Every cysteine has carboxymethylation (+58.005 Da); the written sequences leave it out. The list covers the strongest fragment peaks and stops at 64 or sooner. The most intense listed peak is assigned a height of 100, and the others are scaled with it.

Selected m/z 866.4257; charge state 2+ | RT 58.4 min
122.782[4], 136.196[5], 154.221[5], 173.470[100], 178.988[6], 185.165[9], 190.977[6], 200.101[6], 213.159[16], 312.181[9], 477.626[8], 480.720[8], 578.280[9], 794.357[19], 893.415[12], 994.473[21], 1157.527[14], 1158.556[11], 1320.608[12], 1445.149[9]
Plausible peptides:
* VLAQYYTVTDEHHR | almost certain
Modifications: none; Mass error: -0.5 ppm; Matched intensity: 42%; Bond coverage: 8 of 13; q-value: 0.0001; Organism: Homo sapiens
Fragment ions:
y8+: 994.473
y6+: 794.357
b2+: 213.159
y9+: 1157.527
y10+: 1320.608
y7+: 893.415
y4+: 578.280
a2+: 185.165
y2+: 312.181

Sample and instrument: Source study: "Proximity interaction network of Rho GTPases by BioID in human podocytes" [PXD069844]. The sample was prepared from Homo sapiens. The sample: material: immortalized podocytes, streptavidin pulldown. Proteins were cut into peptides with trypsin. Data were collected on Orbitrap Fusion.